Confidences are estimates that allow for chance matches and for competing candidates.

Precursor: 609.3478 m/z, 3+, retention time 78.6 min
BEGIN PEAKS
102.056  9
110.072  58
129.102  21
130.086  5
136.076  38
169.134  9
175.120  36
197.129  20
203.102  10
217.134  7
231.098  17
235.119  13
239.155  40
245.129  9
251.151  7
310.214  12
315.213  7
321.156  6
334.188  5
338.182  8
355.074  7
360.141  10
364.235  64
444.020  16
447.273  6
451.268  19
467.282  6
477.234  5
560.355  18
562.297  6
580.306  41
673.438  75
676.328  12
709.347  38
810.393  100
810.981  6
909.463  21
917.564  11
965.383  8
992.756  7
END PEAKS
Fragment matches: 175.120 [y1+ +R] | 338.182 [y2+ +Y] | 451.268 [y3+ +I] | 580.306 [y4+ +E] | 709.347 [y5+ +E] | 810.393 [y6+ +T] | 909.463 [y7+ +V] | 364.235 [b3+ +LLH] | 560.355 [b5+ +PV] | 673.438 [b6+ +L] | 917.564 [b8+ +PF] | 321.156 [y2-NH3+] | 562.297 [y4-H2O+] | 169.134 [internal PV-CO] | 197.129 [internal PV] | 203.102 [internal TE-CO] | 217.134 [internal PF-CO] | 231.098 [internal TE] | 235.119 [internal HP] | 245.129 [internal PF] | 251.151 [internal LH] | 310.214 [internal PVL] | 334.188 [internal HPV] | 360.141 [internal TEE] | 447.273 [internal LHPV] | 477.234 [internal FVTE] | 102.056 [immonium E] | 110.072 [immonium H] | 136.076 [immonium Y]
Leading candidate: LLHPVLPFVTEEIYR - 99%
Theoretical neutral mass: 1825.0138 Da | Mass error: +4.2 ppm | Share of listed intensity explained: 83% | Backbone bonds with an ion: 10 of 14 | Residues the ladder does not order: L1-H3, P4-V5, P7-F8

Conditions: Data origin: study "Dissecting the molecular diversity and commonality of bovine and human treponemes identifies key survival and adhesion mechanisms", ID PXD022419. Sample conditions: material: cell pellet. The enzyme used for digestion was trypsin. Source instrument: Q Exactive.